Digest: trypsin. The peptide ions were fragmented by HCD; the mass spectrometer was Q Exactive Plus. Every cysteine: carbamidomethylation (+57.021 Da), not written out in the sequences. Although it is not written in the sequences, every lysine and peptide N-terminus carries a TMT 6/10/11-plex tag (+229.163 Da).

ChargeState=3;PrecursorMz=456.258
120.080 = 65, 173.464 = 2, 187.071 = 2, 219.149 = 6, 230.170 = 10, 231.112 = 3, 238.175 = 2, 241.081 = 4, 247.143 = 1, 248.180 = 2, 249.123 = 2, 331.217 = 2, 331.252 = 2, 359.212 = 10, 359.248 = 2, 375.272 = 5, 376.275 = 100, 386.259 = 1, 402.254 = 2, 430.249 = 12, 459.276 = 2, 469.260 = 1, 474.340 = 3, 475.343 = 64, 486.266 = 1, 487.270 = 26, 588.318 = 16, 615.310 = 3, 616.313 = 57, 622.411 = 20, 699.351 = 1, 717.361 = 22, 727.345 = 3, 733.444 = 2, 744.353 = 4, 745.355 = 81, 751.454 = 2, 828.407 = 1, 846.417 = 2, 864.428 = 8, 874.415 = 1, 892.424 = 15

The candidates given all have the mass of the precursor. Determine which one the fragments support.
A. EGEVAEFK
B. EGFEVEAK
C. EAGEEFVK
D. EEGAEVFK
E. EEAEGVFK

EAGEEFVK, listed as C.

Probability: 0.99
What each peak is:
120.080 imm. F
187.071 int GE
219.149 int FV-28
230.170 cleaved tag
238.175 y2^2+
247.143 int FV
331.217 a1
359.212 b1
359.248 y1-17
376.275 y1
402.254 a2
430.249 b2
459.276 a3
469.260 y6^2+
475.343 y2
487.270 b3
588.318 a4
616.313 b4
622.411 y3
717.361 a5
727.345 b5-18
733.444 y4-18
745.355 b5
751.454 y4
864.428 a6
874.415 b6-18
892.424 b6